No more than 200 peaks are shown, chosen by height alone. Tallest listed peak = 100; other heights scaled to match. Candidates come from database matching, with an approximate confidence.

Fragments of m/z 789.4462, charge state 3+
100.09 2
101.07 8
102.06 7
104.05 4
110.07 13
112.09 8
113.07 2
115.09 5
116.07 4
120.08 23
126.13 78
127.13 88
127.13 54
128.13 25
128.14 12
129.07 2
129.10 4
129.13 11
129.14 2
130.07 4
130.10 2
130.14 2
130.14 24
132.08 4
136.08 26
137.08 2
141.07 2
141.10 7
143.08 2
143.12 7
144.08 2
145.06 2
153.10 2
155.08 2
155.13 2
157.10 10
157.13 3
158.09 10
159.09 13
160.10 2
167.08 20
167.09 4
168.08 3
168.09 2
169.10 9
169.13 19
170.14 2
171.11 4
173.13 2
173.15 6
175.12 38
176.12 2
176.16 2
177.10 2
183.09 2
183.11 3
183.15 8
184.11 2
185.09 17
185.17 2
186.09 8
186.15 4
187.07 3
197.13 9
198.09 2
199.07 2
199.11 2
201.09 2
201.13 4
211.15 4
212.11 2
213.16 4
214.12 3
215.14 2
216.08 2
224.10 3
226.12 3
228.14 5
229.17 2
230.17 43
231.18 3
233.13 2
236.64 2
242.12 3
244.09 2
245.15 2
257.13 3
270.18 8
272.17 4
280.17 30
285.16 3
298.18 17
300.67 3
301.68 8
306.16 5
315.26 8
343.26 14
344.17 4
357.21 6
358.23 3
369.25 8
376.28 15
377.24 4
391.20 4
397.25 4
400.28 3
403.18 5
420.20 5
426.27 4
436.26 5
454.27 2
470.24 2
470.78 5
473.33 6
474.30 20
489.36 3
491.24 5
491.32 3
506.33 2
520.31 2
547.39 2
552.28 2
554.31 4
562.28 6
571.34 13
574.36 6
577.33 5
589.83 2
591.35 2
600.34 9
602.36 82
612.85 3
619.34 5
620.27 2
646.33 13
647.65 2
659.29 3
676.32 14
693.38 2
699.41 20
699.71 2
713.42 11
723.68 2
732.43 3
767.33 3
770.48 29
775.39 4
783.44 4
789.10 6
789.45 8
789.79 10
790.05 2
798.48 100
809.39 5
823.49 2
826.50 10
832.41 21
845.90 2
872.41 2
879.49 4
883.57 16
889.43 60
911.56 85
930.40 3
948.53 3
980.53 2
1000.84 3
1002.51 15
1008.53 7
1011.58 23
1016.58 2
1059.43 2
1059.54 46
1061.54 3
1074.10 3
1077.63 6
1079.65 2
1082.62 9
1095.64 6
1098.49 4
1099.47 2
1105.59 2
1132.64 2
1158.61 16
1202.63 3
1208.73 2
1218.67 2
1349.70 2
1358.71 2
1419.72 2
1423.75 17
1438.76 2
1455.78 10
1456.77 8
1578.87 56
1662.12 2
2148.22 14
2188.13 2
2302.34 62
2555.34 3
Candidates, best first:
1. (+229.16)-LMQPVIPSLVGIGGVNAANMR, 99%
Modifications: a TMT 6/10/11-plex tag on the N-terminus
Monoisotopic mass: 2365.3177 Da
Precursor error: -0.4 ppm
Share of listed intensity explained: 66%
Protein match: Thiamine monophosphate synthase (thiE, Q0KF30)
Measured neutral mass: 2365.317 Da
Fragment matches:
101.07 imm(Q)
104.05 imm(M)
112.09 imm(R-NH3)
115.09 int AA-CO
126.13 tag reporter
127.13 tag reporter
127.13 tag reporter
128.13 tag reporter
128.14 tag reporter
129.10 int VG-CO
129.13 tag reporter
129.14 tag reporter
130.14 tag reporter
130.14 tag reporter
143.08 int AA
143.12 int GI-CO
157.10 int VG
158.09 y1-NH3
167.08 int PS-H2O
168.09 int PS-H2O isotope
169.13 int PV-CO
170.14 int PV-CO isotope
171.11 int GI
173.13 int SL-CO
175.12 y1
176.12 y1 isotope
183.11 int SL-H2O
183.15 int IP-CO
185.09 int PS
185.17 int VI-CO
186.09 int NA
197.13 int PV
201.13 int SL
211.15 int IP
213.16 int VI
214.12 int VN
226.12 int QP
228.14 int GIG
230.17 whole tag
231.18 whole tag isotope
257.13 int NAA
270.18 int LVG
280.17 int IPS-H2O
285.16 int VNA
298.18 int IPS
306.16 y2
315.26 a1
343.26 b1
357.21 int SLVG
397.25 int VIPS
403.18 y3-NH3
420.20 y3
454.27 int PSLVG
474.30 b2
491.24 y4
562.28 y5
574.36 a3
602.36 b3
659.29 y6-NH3
676.32 y6
699.41 b4
770.48 a5
775.39 y7
783.44 prec-H2O³⁺
789.45 prec³⁺
789.79 prec³⁺ isotope
798.48 b5
832.41 y8
872.41 y9-NH3
883.57 a6
889.43 y9
911.56 b6
1002.51 y10
1059.54 y11
1077.63 b8-H2O
1095.64 b8
1158.61 y12
1208.73 b9
1358.71 y14
1438.76 y15-NH3
1455.78 y15

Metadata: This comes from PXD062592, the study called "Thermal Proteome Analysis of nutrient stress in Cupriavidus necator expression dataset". The sample was taken from Cupriavidus necator H16. The sample: strain: H16; material: cells. Digestion protease: trypsin. Acquired on Q Exactive. Note that fragments of known charge are reported as if singly charged.